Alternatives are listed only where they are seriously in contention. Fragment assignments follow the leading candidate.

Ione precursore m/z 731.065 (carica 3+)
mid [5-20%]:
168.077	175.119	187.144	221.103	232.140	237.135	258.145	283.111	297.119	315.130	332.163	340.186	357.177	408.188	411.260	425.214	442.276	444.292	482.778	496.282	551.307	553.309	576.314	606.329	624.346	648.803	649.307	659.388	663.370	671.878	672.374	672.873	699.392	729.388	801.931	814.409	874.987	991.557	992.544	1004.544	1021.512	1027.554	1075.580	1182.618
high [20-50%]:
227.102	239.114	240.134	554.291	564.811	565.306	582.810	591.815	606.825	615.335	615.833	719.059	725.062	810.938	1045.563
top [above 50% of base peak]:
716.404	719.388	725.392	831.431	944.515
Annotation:
- y1+ +R, 175.119
- y2+ +G, 232.140
- y7+, 659.388
- y8+ +G, 716.404
- y9+ +N[Deamidated], 831.431
- y10+ +L, 944.515
- y11+ +T, 1045.563
- y12+ +H, 1182.618
- y12++, 591.815
- y16++, 810.938
- y17++ +K, 874.987
- b3+ +QGE, 315.130
- b11++, 624.346
- y9-NH3+, 814.409
- y11-H2O+, 1027.554
- y12-H2O++, 582.810
- y16-H2O++, 801.931
- b2-H2O+, 168.077
- b3-H2O+, 297.119
- b4-H2O+, 425.214
- b5-H2O+, 553.309
- b5-NH3+, 554.291
- b9-H2O+, 991.557
- b9-NH3+, 992.544
- b9-H2O++, 496.282
- b10-H2O++, 564.811
- b10-NH3++, 565.306
- b11-H2O++, 615.335
- b12-H2O++, 671.878
- b12-NH3++, 672.374
- b13-H2O++, 729.388
- prec-H2O+++, 725.062
- prec-NH3+++, 725.392
- internal-HT-H2O, 221.103
- internal-PE, 227.102
- internal-VH, 237.135
- internal-HT, 239.114
- internal-EK-H2O, 240.134
- internal-EK, 258.145
- internal-PEL, 340.186
- internal-PELVH, 576.314
- b11-H2O++ isotope, 615.833
- b12-NH3++ isotope, 672.873
Assignment: QGEKKPELVHTLN[Deamidated]GSGLAVGR
Probability: 0.99
PTMs: deamidation on N13
Chemical formula: C94H159N29O31
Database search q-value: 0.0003
Protein: Serine--tRNA ligase (serS, B6ENN5)
Protein positions: 382-402
Taxon: Aliivibrio salmonicida

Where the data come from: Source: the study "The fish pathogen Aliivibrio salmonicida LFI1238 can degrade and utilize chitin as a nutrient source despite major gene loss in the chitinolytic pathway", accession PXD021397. The sample was obtained from Aliivibrio salmonicida LFI1238. Conditions of this sample: strain: LFI1238; medium: minimal medium with 1% beta-chitin as sole carbon source; time: mid-exponential phase. The enzyme used for digestion was trypsin. For these measurements the instrument was Q Exactive and fragmentation was done by HCD.